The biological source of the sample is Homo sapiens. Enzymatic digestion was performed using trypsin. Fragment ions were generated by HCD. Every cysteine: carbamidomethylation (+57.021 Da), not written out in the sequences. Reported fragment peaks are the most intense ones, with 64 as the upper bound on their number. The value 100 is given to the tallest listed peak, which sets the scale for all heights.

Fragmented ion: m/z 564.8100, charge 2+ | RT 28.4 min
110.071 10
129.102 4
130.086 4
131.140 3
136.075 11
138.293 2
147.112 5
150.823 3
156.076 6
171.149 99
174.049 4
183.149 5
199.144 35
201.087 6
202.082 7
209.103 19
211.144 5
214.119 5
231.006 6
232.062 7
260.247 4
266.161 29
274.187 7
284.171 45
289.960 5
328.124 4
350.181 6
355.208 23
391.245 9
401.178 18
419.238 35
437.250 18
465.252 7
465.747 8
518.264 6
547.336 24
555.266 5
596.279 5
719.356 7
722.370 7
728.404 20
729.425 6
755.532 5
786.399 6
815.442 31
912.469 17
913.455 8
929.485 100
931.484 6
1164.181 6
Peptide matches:
1. VVNSYPLAHK at M+1 (confidence 90%)
Chemical formula: C52H82N14O14
Calculated mass: 1126.6135 Da
Explained intensity: 72%
Bond coverage: 6 of 9
Protein: Probable ATP-dependent RNA helicase DDX20 (DDX20, Q9UHI6)
Location: 282-291
Taxon: Homo sapiens
Annotated peaks:
110.071 10 H immonium
129.102 4 y1-H2O
130.086 4 y1-NH3
131.140 3 ?
136.075 11 Y immonium
138.293 2 ?
147.112 5 y1
150.823 3 ?
156.076 6 ?
171.149 99 a2
174.049 4 ?
183.149 5 int. PL-CO
199.144 35 b2
201.087 6 ?
202.082 7 int. NS
209.103 19 int. AH
211.144 5 int. PL
214.119 5 int. VN
231.006 6 ?
232.062 7 ?
260.247 4 ?
266.161 29 y2-H2O
274.187 7 ?
284.171 45 y2
289.960 5 ?
328.124 4 ?
350.181 6 ?
355.208 23 y3
391.245 9 ?
401.178 18 ?
419.238 35 int. PLAH
437.250 18 ?
465.252 7 y8^2
465.747 8 ?
518.264 6 ?
547.336 24 ?
555.266 5 ?
596.279 5 ?
719.356 7 ?
722.370 7 ?
728.404 20 y6
729.425 6 ?
755.532 5 ?
786.399 6 ?
815.442 31 y7
912.469 17 y8-NH3
913.455 8 ?
929.485 100 y8
931.484 6 ?
1164.181 6 ?